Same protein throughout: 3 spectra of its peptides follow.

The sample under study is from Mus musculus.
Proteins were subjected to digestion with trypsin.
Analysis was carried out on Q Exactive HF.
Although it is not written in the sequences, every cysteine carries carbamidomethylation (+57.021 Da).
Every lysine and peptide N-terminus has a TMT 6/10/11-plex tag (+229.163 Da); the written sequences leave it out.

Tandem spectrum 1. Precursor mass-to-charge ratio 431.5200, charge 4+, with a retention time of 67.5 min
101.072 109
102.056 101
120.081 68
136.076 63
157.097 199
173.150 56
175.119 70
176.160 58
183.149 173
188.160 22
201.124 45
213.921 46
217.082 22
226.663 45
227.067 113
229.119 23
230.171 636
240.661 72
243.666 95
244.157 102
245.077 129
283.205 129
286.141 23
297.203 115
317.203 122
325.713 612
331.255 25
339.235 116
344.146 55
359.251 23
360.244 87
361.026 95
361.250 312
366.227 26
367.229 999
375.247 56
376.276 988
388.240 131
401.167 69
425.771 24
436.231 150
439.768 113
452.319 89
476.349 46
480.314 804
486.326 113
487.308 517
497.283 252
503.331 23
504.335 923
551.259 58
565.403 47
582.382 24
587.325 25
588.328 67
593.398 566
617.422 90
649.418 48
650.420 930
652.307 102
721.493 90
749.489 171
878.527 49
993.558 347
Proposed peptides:
* HLLGVEDLLQK: 0.99
Fragment annotation: 367.23 b1, 376.28 y1, 650.42 b4, 504.34 y2, 480.31 b2, 230.17 cleaved tag, 325.71 b4^2, 593.40 b3, 487.31 y2-NH3, 993.56 b7, 497.28 b7^2, 157.10 internal GV, 749.49 b5, 245.08 internal ED, 339.24 a1, 297.20 b3^2, 227.07 internal ED-H2O, 439.77 b6^2, 486.33 y2-H2O, 101.07 immonium Q, 244.16 y2-NH3^2, 102.06 immonium E, 721.49 a5, 617.42 y3, 452.32 a2, 240.66 b2^2, 401.17 internal GVED, 375.25 b5^2, 344.15 internal VED, 878.53 b6, 565.40 a3, 201.12 internal VE-CO, 359.25 y1-NH3, 286.14 internal GVE, 229.12 internal VE, 217.08 internal ED-CO

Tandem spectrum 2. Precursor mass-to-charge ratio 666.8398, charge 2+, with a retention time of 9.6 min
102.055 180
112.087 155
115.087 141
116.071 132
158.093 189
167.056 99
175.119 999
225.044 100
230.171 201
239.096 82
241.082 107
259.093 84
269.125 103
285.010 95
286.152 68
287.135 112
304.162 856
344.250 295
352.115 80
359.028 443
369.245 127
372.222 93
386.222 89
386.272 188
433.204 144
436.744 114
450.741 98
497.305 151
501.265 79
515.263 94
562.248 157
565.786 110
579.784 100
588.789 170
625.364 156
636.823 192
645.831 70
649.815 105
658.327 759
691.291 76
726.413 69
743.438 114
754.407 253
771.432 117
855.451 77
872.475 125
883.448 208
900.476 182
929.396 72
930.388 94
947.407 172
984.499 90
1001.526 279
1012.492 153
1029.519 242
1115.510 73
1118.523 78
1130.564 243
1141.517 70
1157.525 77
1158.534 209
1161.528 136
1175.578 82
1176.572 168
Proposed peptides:
* RQQEEEER: 0.99
Fragment annotation: 175.12 y1, 304.16 y2, 658.33 p-NH3^2, 1001.53 a6, 754.41 b4-NH3, 1029.52 b6, 883.45 b5-NH3, 230.17 cleaved tag, 158.09 y1-NH3, 386.27 b1, 900.48 b5, 102.06 immonium E, 947.41 y7, 562.25 y4, 625.36 b3-NH3, 112.09 immonium R-NH3, 1012.49 b6-NH3, 497.31 b2-NH3, 433.20 y3, 872.48 a5, 771.43 b4, 743.44 a4, 287.14 y2-NH3, 241.08 internal EE-H2O, 579.78 b7^2, 450.74 b5^2, 515.26 b6^2, 930.39 y7-NH3, 386.22 b4^2, 259.09 internal EE, 691.29 y5, 929.40 y7-H2O, 286.15 y2-H2O

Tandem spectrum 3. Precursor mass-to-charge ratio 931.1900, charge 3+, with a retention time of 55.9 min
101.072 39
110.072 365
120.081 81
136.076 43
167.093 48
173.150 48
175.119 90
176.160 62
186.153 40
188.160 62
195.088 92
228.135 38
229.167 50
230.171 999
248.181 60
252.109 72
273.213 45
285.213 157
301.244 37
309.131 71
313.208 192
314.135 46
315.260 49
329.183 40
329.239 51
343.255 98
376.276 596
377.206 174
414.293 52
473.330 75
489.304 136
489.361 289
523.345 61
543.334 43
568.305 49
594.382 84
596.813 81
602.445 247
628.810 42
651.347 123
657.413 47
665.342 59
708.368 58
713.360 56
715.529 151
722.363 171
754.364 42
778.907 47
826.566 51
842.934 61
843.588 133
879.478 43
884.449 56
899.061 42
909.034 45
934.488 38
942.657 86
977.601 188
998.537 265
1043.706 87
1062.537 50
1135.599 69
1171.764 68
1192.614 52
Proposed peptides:
* M[Oxidation]PLATSTDHGHNLQTVQLLIK: 0.99
Fragment annotation: 230.17 cleaved tag, 376.28 y1, 110.07 immonium H, 489.36 y2, 998.54 b8-CH4SO, 602.45 y3, 377.21 b1, 715.53 y4, 843.59 y5, 1043.71 y7, 942.66 y6, 594.38 b4-CH4SO, 309.13 internal GHN, 1135.60 b9-CH4SO, 1171.76 y8, 523.35 b3-CH4SO, 1192.61 b10-CH4SO, 826.57 y5-NH3, 1062.54 b8, 754.36 b12^2, 628.81 b10^2, 329.18 internal QTV, 101.07 immonium Q

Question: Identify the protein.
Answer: Spectrin beta chain, non-erythrocytic 1 (Sptbn1, Q62261).